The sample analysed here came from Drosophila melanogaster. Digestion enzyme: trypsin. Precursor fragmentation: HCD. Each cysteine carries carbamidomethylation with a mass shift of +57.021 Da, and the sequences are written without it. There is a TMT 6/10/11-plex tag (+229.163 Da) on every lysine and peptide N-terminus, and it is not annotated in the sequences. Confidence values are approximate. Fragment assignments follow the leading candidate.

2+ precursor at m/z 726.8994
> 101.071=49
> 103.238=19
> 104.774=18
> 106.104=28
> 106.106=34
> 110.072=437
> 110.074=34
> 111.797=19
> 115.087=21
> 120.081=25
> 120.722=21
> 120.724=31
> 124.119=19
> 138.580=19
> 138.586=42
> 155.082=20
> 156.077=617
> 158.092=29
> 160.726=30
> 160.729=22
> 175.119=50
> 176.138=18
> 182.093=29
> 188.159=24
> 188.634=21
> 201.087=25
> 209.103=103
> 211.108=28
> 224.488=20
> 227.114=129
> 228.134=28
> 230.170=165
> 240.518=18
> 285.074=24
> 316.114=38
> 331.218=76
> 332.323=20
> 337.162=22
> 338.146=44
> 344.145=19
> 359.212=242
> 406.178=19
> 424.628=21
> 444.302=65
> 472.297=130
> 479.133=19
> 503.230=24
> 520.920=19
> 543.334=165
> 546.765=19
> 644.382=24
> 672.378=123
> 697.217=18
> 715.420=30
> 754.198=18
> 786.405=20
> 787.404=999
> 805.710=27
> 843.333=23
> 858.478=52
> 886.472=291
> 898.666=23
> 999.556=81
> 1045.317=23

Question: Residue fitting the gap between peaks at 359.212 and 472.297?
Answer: Gap of 113.085 observed, consistent with residue mass 113.084 for leucine or isoleucine (L/I).

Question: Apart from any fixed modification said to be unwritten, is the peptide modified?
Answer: No, nothing to report.

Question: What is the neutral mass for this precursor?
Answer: Take the m/z, subtract 1.00728, multiply what remains by 2, and you get 1451.784 Da.

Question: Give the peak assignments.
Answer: y1 156.077 | y2 227.114 | b1 359.212 | b2 472.297 | b3 543.334 | b4 672.378 | b5 787.404 | b6 886.472 | b7 999.556 | y2-H2O 209.103 | y3-H2O 337.162 | y3-NH3 338.146 | a1 331.218 | a2 444.302 | a4 644.382 | a6 858.478 | int AE 201.087 | int VQ 228.134 | int AED 316.114 | int EDV 344.145 | Q immonium 101.071 | H immonium 110.072 | whole tag 230.170

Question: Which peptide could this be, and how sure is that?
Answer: ELAEDVIVQAH - almost certain, 99%

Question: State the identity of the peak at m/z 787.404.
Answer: What appears at m/z 787.404 is b5, namely the first 5 residues (ELAED), charge 1+.

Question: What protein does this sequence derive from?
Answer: 26S proteasome non-ATPase regulatory subunit 11 (Rpn6, Q7KLV9), residues 312 to 322.

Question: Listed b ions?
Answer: b1, b2, b3, b4, b5, b6 and b7.

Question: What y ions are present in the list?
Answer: y1 and y2.